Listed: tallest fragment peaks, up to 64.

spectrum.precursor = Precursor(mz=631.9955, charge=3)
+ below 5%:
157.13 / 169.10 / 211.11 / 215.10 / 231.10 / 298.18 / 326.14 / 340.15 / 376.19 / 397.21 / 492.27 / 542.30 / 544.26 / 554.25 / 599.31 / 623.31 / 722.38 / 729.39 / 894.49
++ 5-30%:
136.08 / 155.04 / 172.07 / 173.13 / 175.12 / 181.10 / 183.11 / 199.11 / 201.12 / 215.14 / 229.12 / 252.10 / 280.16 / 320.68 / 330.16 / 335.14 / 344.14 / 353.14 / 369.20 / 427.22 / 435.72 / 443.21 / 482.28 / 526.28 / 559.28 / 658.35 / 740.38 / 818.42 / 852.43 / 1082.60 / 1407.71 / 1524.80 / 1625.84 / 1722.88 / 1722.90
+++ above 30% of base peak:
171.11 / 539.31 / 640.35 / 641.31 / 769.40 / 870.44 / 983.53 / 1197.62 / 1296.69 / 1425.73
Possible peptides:
1) GNPTVEVDVLTETGLH(+57.02)R | 90%
Precursor error: +2.9 ppm
Explained intensity: 87%
Bonds covered: 15 of 16
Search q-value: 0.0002
From protein: Enolase (BJF96_g7533, A0A2J8FR21)
Protein positions: 16-32
Protein's organism: Verticillium dahliae
Precursor neutral mass: 1892.965 Da
Order not shown by the fragments: G1-N2
What each peak is: 175.12 y1 | 369.20 y2 | 482.28 y3 | 539.31 y4 | 640.35 y5 | 320.68 y5++ | 769.40 y6 | 870.44 y7 | 435.72 y7++ | 983.53 y8 | 492.27 y8++ | 1082.60 y9 | 1197.62 y10 | 599.31 y10++ | 1296.69 y11 | 1425.73 y12 | 1524.80 y13 | 1625.84 y14 | 1722.90 y15 | 172.07 b2 | 376.19 y6-H2O++ | 852.43 y7-H2O | 427.22 y7-NH3++ | 1407.71 y12-H2O | 155.04 b2-NH3 | 252.10 b3-NH3 | 353.14 b4-NH3 | 171.11 int(GL) | 173.13 int(TV-CO) | 181.10 int(PT-H2O) | 183.11 int(TV-H2O) | 199.11 int(PT) | 201.12 int(TV) | 211.11 int(VE-H2O) | 215.10 int(VD) | 215.14 int(LT) | 229.12 int(VE) | 231.10 int(TE) | 280.16 int(PTV-H2O) | 298.18 int(PTV) | 326.14 int(EVD-H2O) | 330.16 int(TVE) | 344.14 int(EVD) | 443.21 int(VEVD) | 641.31 int(PTVEVD)

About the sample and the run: The sample comes from Verticillium dahliae JR2. Conditions of this sample: strain: JR2; material: mycelium; medium: simulated xylem medium; time: 2 days; extract: GFP pull-down eluate. Peptides were produced with trypsin as the protease. Note that the instrument was Q Exactive HF. Note that fragments of known charge are reported as if singly charged.